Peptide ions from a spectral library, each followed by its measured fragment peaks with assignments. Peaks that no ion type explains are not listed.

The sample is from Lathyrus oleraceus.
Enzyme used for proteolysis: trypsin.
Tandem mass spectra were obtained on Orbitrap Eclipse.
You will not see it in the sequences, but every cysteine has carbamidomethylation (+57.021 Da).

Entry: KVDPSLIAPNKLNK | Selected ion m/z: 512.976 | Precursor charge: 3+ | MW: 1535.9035
| peak_mz | norm. int. | Ion |
| :--- | :--- | :--- |
| 129.102 | 0.310 | y1-H2O |
| 130.086 | 0.049 | y1-NH3 |
| 147.112 | 0.063 | y1 |
| 185.092 | 0.043 | internal-PS |
| 212.103 | 0.065 | internal-PN |
| 261.156 | 0.071 | y2 |
| 280.165 | 0.068 | internal-PSL-H2O |
| 282.109 | 0.067 | internal-DPS-H2O |
| 298.176 | 0.076 | internal-PSL |
| 300.119 | 0.044 | internal-DPS |
| 326.172 | 0.040 | b3-NH3 |
| 340.198 | 0.124 | internal-PNK |
| 343.198 | 0.108 | b3 |
| 348.707 | 0.075 | y6-NH3²⁺ |
| 357.219 | 0.389 | y6²⁺ |
| 374.241 | 0.073 | y3 |
| 392.738 | 0.114 | y7²⁺ |
| 413.203 | 0.068 | internal-DPSL |
| 453.282 | 0.159 | internal-PNKL |
| 502.335 | 0.076 | y4 |
| 507.300 | 0.053 | p-NH3³⁺ |
| 509.273 | 0.110 | b5-H2O |
| 527.284 | 0.222 | b5 |
| 567.326 | 0.078 | internal-PNKLN |
| 597.865 | 0.088 | y11²⁺ |
| 598.365 | 0.095 | y11²⁺+i |
| 612.372 | 0.091 | a6 |
| 616.379 | 0.117 | y5 |
| 622.356 | 0.089 | b6-H2O |
| 623.343 | 0.129 | b6-NH3 |
| 640.368 | 1.000 | b6 |
| 655.378 | 0.042 | y12²⁺ |
| 655.879 | 0.044 | y12²⁺+i |
| 696.405 | 0.138 | y6-NH3 |
| 713.432 | 0.952 | y6 |
| 725.454 | 0.046 | a7 |
| 736.429 | 0.045 | b7-NH3 |
| 753.451 | 0.310 | b7 |
| 767.443 | 0.054 | y7-NH3 |
| 784.469 | 0.494 | y7 |
| 824.489 | 0.077 | b8 |
| 897.553 | 0.140 | y8 |
//
Probability: 99%

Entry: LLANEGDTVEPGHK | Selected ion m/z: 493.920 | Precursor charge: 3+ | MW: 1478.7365
| peak_mz | norm. int. | Ion |
| :--- | :--- | :--- |
| 102.055 | 0.062 | Imm-E |
| 110.071 | 0.089 | Imm-H |
| 129.102 | 0.202 | y1-H2O |
| 130.086 | 0.096 | y1-NH3 |
| 147.113 | 0.113 | y1 |
| 173.129 | 0.148 | internal-TV-CO |
| 186.087 | 0.133 | internal-AN |
| 199.181 | 0.642 | a2 |
| 201.123 | 0.057 | internal-TV |
| 216.098 | 0.054 | internal-NE-CO |
| 226.082 | 0.060 | internal-NE-H2O |
| 227.176 | 0.183 | b2 |
| 244.093 | 0.093 | internal-NE |
| 266.162 | 0.059 | y2-H2O |
| 275.143 | 0.059 | y5-H2O²⁺ |
| 284.172 | 0.128 | y2 |
| 292.141 | 0.102 | internal-PGH |
| 299.172 | 0.044 | internal-LAN |
| 315.131 | 0.070 | internal-ANE |
| 341.194 | 0.092 | y3 |
| 416.142 | 0.045 | internal-NEGD |
| 420.236 | 0.106 | y4-H2O |
| 421.184 | 0.051 | internal-EPGH |
| 438.247 | 1.000 | y4 |
| 525.749 | 0.068 | y10-H2O²⁺ |
| 549.279 | 0.313 | y5-H2O |
| 567.288 | 0.253 | y5 |
| 591.772 | 0.050 | y11²⁺ |
| 618.781 | 0.045 | y12-NH3²⁺ |
| 627.293 | 0.095 | y12²⁺ |
| 666.356 | 0.253 | y6 |
| 674.834 | 0.081 | y13-H2O²⁺ |
| 767.405 | 0.235 | y7 |
| 796.384 | 0.046 | b8-H2O |
| 814.395 | 0.044 | b8 |
| 882.431 | 0.148 | y8 |
| 921.439 | 0.069 | y9-H2O |
| 939.453 | 0.384 | y9 |
| 1050.483 | 0.068 | y10-H2O |
| 1068.495 | 0.158 | y10 |
//
Probability: 99%

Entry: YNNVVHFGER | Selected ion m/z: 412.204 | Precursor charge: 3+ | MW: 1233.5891
| peak_mz | norm. int. | Ion |
| :--- | :--- | :--- |
| 87.055 | 0.018 | Imm-N |
| 110.071 | 0.139 | Imm-H |
| 120.081 | 0.060 | Imm-F |
| 136.075 | 1.000 | Imm-Y |
| 158.092 | 0.018 | y1-NH3 |
| 175.119 | 0.133 | y1 |
| 186.124 | 0.115 | internal-NV-CO |
| 214.119 | 0.034 | internal-NV |
| 229.093 | 0.128 | internal-NN |
| 237.135 | 0.050 | internal-VH |
| 257.140 | 0.027 | internal-HF-CO |
| 261.087 | 0.040 | b2-NH3 |
| 278.113 | 0.046 | b2 |
| 285.135 | 0.040 | internal-HF |
| 323.159 | 0.267 | y5²⁺ |
| 328.161 | 0.084 | internal-NNV |
| 361.183 | 0.154 | y3 |
| 372.693 | 0.067 | y6²⁺ |
| 422.229 | 0.018 | y7²⁺ |
| 479.251 | 0.018 | y8²⁺ |
| 491.226 | 0.049 | b4 |
| 508.252 | 0.407 | y4 |
| 527.756 | 0.039 | y9-NH3²⁺ |
| 628.284 | 0.028 | y5-NH3 |
| 645.310 | 0.449 | y5 |
| 727.354 | 0.021 | b6 |
| 744.378 | 0.319 | y6 |
| 843.446 | 0.066 | y7 |
//
Probability: 99%